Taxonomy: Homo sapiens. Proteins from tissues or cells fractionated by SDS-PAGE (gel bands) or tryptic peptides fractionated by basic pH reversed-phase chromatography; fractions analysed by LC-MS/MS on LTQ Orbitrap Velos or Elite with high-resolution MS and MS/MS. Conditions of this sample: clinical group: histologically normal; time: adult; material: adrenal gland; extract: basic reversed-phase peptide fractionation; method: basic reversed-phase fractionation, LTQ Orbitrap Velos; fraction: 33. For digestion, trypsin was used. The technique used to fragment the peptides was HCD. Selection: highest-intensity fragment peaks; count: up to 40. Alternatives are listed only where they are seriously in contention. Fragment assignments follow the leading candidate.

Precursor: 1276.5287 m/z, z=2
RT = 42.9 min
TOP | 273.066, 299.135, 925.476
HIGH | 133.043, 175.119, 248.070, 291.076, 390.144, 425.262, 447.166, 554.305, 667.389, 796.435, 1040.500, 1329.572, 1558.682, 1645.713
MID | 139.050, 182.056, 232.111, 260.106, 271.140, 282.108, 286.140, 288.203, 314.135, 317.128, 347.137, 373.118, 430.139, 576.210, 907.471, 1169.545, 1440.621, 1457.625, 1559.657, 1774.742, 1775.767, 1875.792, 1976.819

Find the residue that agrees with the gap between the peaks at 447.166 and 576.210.
A residue mass of 129.043, that of glutamate (E), matches the observed gap of 129.044.

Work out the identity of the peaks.
m/z 175.119: y1
m/z 288.203: y2
m/z 425.262: y3
m/z 554.305: y4
m/z 667.389: y5
m/z 796.435: y6
m/z 925.476: y7
m/z 1040.500: y8
m/z 1169.545: y9
m/z 1329.572: y10
m/z 1457.625: y11
m/z 1558.682: y12
m/z 1645.713: y13
m/z 1774.742: y14
m/z 1875.792: y15
m/z 291.076: b2
m/z 390.144: b3
m/z 447.166: b4
m/z 576.210: b5
m/z 907.471: y7-H2O
m/z 273.066: b2-H2O
m/z 232.111: int. C[+57.0215]V-CO
m/z 260.106: int. C[+57.0215]V
m/z 286.140: int. VGE
m/z 317.128: int. C[+57.0215]VG
m/z 133.043: C(cam) immonium

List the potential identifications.
[+43.0058]-SC[+57.0215]VGETTESTQC[+57.0215]EDEELEHLR
Confidence: 0.99
Next best: none

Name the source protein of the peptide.
Complement component C7 (C7, P10643), residues 534 to 554.

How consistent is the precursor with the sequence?
The calculated m/z is 1276.5292, so the error is -0.4 ppm.

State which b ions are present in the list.
b2, b3, b4 and b5.